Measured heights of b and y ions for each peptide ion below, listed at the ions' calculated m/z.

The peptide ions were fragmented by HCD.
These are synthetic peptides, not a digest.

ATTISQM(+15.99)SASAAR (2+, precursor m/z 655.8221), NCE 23
173.092(0.11) "b2"
175.119(0.14) "y1"
246.156(0.16) "y2"
274.140(0.24) "b3"
317.193(0.15) "y3"
387.224(0.29) "b4"
404.225(0.29) "y4"
419.198(0.06) "y8 2+"
462.714(0.25) "y9 2+"
474.256(0.12) "b5"
475.262(0.14) "y5"
519.256(0.31) "y10 2+"
562.294(0.30) "y6"
569.780(0.60) "y11 2+"
602.314(0.05) "b6"
620.304(0.09) "y12 2+"
709.330(0.26) "y7"
749.350(0.05) "b7"
836.382(0.02) "b8"
837.388(0.26) "y8"
907.419(0.07) "b9"
924.420(1.00) "y9"
994.451(0.02) "b10"
1037.504(0.13) "y10"
1136.525(0.01) "b12"
1138.552(0.07) "y11"

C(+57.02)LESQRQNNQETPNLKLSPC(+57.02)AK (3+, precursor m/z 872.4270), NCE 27
147.113(0.08) "y1"
274.122(0.19) "b2"
403.165(0.15) "b3"
475.233(0.36) "y4"
562.265(0.25) "y5"
564.316(1.00) "y10 2+"
565.754(0.13) "b9 2+"
614.840(0.58) "y11 2+"
629.783(0.21) "b10 2+"
675.349(0.34) "y6"
694.305(0.31) "b11 2+"
744.828(0.38) "b12 2+"
774.356(0.04) "b6"
803.444(0.29) "y7"
857.433(0.05) "y15 2+"
906.918(0.16) "b15 2+"
916.528(0.07) "y8"
1016.458(0.06) "b8"
1027.508(0.20) "b17 2+"
1030.571(0.05) "y9"
1063.542(0.05) "y18 2+"
1071.024(0.25) "b18 2+"
1107.058(0.17) "y19 2+"
1127.624(1.00) "y10"
1130.501(0.06) "b9"
1171.579(0.37) "y20 2+"
1228.672(0.21) "y11"
1258.559(0.05) "b10"
1357.714(0.16) "y12"
1387.602(0.32) "b11"
1488.650(0.31) "b12"

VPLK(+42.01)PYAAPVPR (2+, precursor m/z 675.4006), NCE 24
197.128(0.06) "b2"
272.172(0.02) "y2"
310.213(0.03) "b3"
435.745(0.03) "y8 2+"
468.293(0.04) "y4"
480.318(0.48) "b4"
520.798(0.12) "y9 2+"
539.330(0.04) "y5"
577.340(0.02) "y10 2+"
610.367(0.02) "y6"
625.866(0.60) "y11 2+"
773.430(0.02) "y7"
811.471(0.02) "b7"
870.483(1.00) "y8"
882.508(0.02) "b8"
1040.589(0.09) "y9"
1153.673(0.08) "y10"

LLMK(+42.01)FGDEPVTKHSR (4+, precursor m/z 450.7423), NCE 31
175.119(0.07) "y1"
200.109(0.03) "y3 2+"
227.175(0.29) "b2"
262.151(0.13) "y2"
275.496(0.12) "y7 3+"
314.680(0.10) "y5 2+"
358.216(0.06) "b3"
364.214(0.09) "y6 2+"
399.210(0.35) "y3"
412.741(1.00) "y7 2+"
477.262(0.15) "y8 2+"
481.584(0.05) "y12 3+"
525.265(0.01) "y13 3+"
527.305(0.18) "y4"
528.321(0.24) "b4"
534.775(0.14) "y9 2+"
563.286(0.64) "y10 2+"
628.353(0.65) "y5"
636.820(0.41) "y11 2+"
637.328(0.23) "b11 2+"
675.390(0.01) "b5"
721.873(0.10) "y12 2+"
727.421(0.17) "y6"
824.474(0.37) "y7"
847.438(0.03) "b7"
953.516(0.03) "y8"
1125.565(0.04) "y10"